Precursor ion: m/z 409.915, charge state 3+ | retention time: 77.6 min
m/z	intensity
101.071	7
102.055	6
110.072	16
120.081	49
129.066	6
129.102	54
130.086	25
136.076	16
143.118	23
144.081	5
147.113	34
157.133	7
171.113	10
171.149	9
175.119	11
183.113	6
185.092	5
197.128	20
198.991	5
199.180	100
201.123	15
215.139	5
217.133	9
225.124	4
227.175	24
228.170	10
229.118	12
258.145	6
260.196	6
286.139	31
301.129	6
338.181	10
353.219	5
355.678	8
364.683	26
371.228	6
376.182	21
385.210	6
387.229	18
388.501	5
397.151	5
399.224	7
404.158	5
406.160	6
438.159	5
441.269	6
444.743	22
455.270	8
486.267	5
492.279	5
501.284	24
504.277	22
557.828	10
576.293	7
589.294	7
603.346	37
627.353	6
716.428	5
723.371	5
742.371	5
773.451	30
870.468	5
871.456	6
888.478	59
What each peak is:
147.113,y1
376.182,y3
504.277,y4
603.346,y5
716.428,y6
773.451,y7
387.229,y7(2+)
888.478,y8
444.743,y8(2+)
501.284,y9(2+)
557.828,y10(2+)
227.175,b2
129.102,y1-H2O
130.086,y1-NH3
486.267,y4-H2O
870.468,y8-H2O
871.456,y8-NH3
492.279,y9-H2O(2+)
199.180,a2
143.118,int(GI-CO)
171.113,int(GI)
201.123,int(ID-CO)
228.170,int(VK)
229.118,int(ID)
286.139,int(IDG)
385.210,int(DGIV)
399.224,int(LIDG)
Candidate peptides:
#1 ILIDGIVKNDK (confidence 0.99)
Mods: none
Calculated monoisotopic mass: 1226.7234 Da
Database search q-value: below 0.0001
Protein: Sodium channel regulatory subunit beta-4 (Scn4b, Q7M729)
Residues: 78-88
Species: Mus musculus
Neutral mass: 1226.723 Da

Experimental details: organism=Mus musculus. Recorded for this sample: genotype: wild type; material: skeletal muscle; extract: integral membrane fraction (carbonate-extracted); time: adult. Protease used: trypsin.